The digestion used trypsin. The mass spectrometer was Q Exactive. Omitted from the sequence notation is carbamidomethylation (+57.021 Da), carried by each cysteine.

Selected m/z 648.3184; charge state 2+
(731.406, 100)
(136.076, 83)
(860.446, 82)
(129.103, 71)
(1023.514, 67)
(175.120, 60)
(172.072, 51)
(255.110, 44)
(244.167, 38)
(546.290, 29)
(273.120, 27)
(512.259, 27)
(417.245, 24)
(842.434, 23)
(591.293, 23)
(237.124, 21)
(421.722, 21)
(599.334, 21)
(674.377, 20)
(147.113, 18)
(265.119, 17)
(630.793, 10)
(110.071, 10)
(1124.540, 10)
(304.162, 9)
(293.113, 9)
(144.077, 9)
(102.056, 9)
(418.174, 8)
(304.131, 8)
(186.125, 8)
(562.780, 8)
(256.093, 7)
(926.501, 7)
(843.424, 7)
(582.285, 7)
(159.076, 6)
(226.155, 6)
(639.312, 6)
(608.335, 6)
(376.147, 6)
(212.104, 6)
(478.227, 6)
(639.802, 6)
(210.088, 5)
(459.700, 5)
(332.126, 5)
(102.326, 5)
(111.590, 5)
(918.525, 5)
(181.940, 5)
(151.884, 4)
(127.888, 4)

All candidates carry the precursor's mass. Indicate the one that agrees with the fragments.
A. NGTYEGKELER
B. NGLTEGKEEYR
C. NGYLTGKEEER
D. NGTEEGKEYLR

(A)
Tally of matched b and y ions: 13 for A, 5 for B, 6 for C and 8 for D.

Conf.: 0.99
Matched peaks: 175.12: y(1) | 304.16: y(2) | 417.25: y(3) | 546.29: y(4) | 674.38: y(5) | 731.41: y(6) | 860.45: y(7) | 1023.51: y(8) | 512.26: y(8)²⁺ | 562.78: y(9)²⁺ | 591.29: y(10)²⁺ | 172.07: b(2) | 273.12: b(3) | 842.43: y(7)-H2O | 843.42: y(7)-NH3 | 421.72: y(7)-H2O²⁺ | 582.29: y(10)-H2O²⁺ | 255.11: b(3)-H2O | 256.09: b(3)-NH3 | 418.17: b(4)-H2O | 144.08: a(2) | 639.31: parent-H2O²⁺ | 639.80: parent-NH3²⁺ | 159.08: GT internal | 186.13: GK internal | 237.12: TY-CO internal | 265.12: TY internal | 293.11: YE internal | 478.23: YEGK internal | 102.06: imm(E) | 136.08: imm(Y)